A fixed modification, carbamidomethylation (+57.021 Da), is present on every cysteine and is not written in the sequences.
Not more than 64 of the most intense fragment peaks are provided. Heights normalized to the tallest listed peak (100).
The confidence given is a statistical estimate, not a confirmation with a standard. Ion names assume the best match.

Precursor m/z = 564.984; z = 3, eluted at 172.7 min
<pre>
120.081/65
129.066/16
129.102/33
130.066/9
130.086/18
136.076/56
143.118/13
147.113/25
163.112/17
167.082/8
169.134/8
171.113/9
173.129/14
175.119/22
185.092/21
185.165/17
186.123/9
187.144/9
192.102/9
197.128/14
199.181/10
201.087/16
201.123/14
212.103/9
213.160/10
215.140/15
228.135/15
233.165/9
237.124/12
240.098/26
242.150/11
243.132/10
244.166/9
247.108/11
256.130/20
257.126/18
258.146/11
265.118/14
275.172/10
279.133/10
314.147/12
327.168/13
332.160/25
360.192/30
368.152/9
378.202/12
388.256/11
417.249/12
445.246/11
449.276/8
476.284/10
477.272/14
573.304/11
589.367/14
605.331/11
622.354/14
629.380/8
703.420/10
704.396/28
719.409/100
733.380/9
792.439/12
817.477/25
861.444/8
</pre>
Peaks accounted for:
y1 147.113
y2 275.172
y3 388.256
y5 622.354
y6 719.409
b2 265.118
b3 378.202
b4 477.272
b5 605.331
b7 861.444
y1-H2O 129.102
y1-NH3 130.086
y2-NH3 258.146
b2-H2O 247.108
b3-H2O 360.192
a2 237.124
a4 449.276
internal-PS-H2O 167.082
internal-PS 185.092
internal-IV-CO 185.165
internal-TI-CO 187.144
internal-TI-H2O 197.128
internal-IV 213.160
internal-TI 215.140
internal-VQ 228.135
internal-QI 242.150
internal-QQ 257.126
internal-PSF 332.160
internal-IPSF 445.246
internal-PSFLQ 573.304
F immonium 120.081
Y immonium 136.076
Proposed sequence: YTIVQQQIPSFLQK (0.99)
Modified residues: none
Molecular formula: C79H125N19O22
Monoisotopic mass: 1691.9247 Da
Intensity explained: 61%
Organism: Homo sapiens
Neutral mass: 1691.930 Da
Order taken from the database: Y1-T2, S10-F11

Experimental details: Taxon: Homo sapiens. The sample: material: cell line; strain: OVSAHO. The digesting enzyme was trypsin. Fragmentation technique: HCD.